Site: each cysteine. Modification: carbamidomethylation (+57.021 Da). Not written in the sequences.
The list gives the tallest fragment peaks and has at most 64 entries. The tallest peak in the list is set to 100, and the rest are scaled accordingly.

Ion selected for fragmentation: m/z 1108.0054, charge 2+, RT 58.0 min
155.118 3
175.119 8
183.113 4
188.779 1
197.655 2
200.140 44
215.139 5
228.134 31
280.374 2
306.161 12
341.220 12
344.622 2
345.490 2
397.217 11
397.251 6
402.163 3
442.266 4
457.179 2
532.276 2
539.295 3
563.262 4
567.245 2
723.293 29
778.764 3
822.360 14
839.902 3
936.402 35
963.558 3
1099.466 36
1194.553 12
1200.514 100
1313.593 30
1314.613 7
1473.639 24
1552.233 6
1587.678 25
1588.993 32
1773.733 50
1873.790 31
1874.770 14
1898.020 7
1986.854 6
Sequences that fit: {"NILTGENCITYNVCQEMR": 0.99}
Elemental formula: C90H147N27O32S3; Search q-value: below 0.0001; Species: Schistosoma mansoni; Observed mass: 2213.996 Da; Residues the ladder does not order: N1-I2, G5-E6, Q15-E16
Labelled peaks:
  175.119 y1
  200.140 a2
  215.139 internal-LT
  228.134 b2
  306.161 y2
  341.220 b3
  402.163 internal-TGEN
  442.266 b4
  563.262 y4
  723.293 y5
  822.360 y6
  936.402 y7
  1099.466 y8
  1200.514 y9
  1313.593 y10
  1473.639 y11
  1587.678 y12
  1773.733 y14
  1874.770 y15

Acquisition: The biological source of the sample is Schistosoma mansoni. The sample: material: esophageal fragment; time: adult, 45 days after mouse infection. The protein sample was treated with trypsin for digestion.